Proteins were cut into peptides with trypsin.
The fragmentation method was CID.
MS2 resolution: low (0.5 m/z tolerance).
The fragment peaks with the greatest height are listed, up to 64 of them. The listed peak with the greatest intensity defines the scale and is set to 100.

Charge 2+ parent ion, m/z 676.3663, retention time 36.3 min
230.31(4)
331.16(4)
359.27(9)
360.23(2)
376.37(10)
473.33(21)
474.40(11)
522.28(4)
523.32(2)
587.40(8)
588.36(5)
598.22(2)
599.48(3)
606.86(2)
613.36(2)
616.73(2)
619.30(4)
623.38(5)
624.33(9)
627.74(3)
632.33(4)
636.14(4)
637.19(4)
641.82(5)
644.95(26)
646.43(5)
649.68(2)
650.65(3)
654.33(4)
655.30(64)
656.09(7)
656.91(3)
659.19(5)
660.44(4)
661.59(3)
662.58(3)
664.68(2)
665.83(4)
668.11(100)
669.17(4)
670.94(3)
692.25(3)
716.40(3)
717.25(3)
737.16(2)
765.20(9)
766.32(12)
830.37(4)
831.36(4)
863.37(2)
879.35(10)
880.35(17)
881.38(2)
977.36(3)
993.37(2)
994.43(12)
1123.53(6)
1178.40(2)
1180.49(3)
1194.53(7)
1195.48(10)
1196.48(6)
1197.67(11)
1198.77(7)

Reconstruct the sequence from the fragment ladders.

The precursor has m/z 676.3663 and charge 2+, which gives a neutral mass of 1350.718 Da.

y series, read from the C-terminus, beginning at water plus a proton (19.018):
y1 376.37: +357.35 = K(+229.16)
y2 473.33: +96.96 = P
y3 587.40: +114.07 = N
y4 716.40: +129.00 = E
y5 830.37: +113.97 = N
From the last y ion to the intact peptide (MH+): 521.36 = a gap, perhaps E + Y, after taking off the terminal +229.16

Stepping through the b ions from the N-terminus, beginning from a proton (1.007):
b1 359.27: +358.26 = E with the terminal +229.16
b2 522.28: +163.01 = Y
b4 765.20: +242.92 = a gap, perhaps D + Q, or E + N, or G + W, or R + S
b5 879.35: +114.15 = N
Last b ion to whole peptide (MH+, less water): 454.36 = a gap, perhaps K(+229.16) + P

The matched peptide is (+229.16)-EYNENPK(+229.16), calculated mass 1350.719 Da.

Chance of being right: 98%
Assignments: 331.16: a1 | 359.27: b1 | 360.23: b1 isotope | 376.37: y1 | 473.33: y2 | 522.28: b2 | 587.40: y3 | 619.30: b3-NH3 | 716.40: y4 | 765.20: b4 | 830.37: y5 | 879.35: b5